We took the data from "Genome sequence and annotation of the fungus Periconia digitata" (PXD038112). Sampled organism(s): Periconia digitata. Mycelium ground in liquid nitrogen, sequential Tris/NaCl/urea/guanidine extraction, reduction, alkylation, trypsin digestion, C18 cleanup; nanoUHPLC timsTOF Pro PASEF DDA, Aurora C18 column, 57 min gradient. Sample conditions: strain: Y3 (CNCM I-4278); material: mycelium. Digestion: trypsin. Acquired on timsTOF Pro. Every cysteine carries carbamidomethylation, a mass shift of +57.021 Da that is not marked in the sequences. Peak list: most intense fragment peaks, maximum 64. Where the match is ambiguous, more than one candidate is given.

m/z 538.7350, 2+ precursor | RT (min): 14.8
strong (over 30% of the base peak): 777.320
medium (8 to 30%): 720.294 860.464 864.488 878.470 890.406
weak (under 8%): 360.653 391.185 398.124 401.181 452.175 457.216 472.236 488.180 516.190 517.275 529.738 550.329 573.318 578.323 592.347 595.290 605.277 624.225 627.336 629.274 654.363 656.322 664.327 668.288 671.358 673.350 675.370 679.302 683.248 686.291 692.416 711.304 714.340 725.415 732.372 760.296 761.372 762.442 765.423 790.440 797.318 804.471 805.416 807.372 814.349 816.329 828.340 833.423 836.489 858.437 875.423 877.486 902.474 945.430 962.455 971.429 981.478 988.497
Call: DALGDDVEDK
Confidence: 99%
Mods: none; Formula: C43H69N11O21; Calculated monoisotopic mass: 1075.4669 Da; Error: -10.7 ppm; Intensity explained: 48%; Order not shown by the fragments: D1-A2, D6-V7, E8-K10
Annotation: y7 (777.320) | y8 (890.406) | y6 (720.294) | y5 (605.277) | b8-H2O (797.318) | b7 (686.291) | y7-NH3 (760.296) | p-H2O++ (529.738) | y3 (391.185) | y4-H2O (472.236) | y6++ (360.653) | b7-H2O (668.288)